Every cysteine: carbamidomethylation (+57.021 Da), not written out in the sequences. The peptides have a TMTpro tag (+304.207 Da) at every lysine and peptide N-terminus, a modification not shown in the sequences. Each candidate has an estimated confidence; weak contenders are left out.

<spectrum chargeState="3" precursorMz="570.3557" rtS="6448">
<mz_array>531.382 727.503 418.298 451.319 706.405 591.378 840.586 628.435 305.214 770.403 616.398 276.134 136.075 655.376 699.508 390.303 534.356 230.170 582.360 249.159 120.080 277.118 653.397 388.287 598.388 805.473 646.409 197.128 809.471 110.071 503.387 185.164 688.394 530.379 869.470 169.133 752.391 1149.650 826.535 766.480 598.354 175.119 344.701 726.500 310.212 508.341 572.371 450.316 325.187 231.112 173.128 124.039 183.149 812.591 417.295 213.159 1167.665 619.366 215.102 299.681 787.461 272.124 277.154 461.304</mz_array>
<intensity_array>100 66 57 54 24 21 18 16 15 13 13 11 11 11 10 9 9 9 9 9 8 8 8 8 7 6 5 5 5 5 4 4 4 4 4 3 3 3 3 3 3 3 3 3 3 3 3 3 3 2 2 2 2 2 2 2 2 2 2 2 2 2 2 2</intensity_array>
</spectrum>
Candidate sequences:
1) LIPVLVN(deam)GM(ox)K	very high
Modifications: deamidation on N7 and oxidation on M9; Formula: C66[13C]14H139N13[15N]4O20S; Precursor mass error: -0.1 ppm; Share of listed intensity explained: 73%; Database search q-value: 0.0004; Organism: Mus musculus
Interpreted peaks: 169.133: int(PV-28) | 185.164: int(VL-28) | 197.128: int(PV) | 213.159: int(VL) | 215.102: int(VN(deam)) | 272.124: int(VN(deam)G) | 299.681: y2^2 | 305.214: intact tag | 310.212: int(IPV) | 390.303: a1 | 418.298: b1 | 451.319: y1 | 503.387: a2 | 531.382: b2 | 534.356: y2-64 | 591.378: y3-64 | 598.354: y2 | 628.435: b3 | 655.376: y3 | 699.508: a4 | 706.405: y4-64 | 727.503: b4 | 752.391: y4-18 | 770.403: y4 | 805.473: y5-64 | 812.591: a5 | 840.586: b5 | 869.470: y5

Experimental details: Species of origin: Mus musculus. Proteins were proteolysed with trypsin. MS used: Orbitrap Fusion Lumos.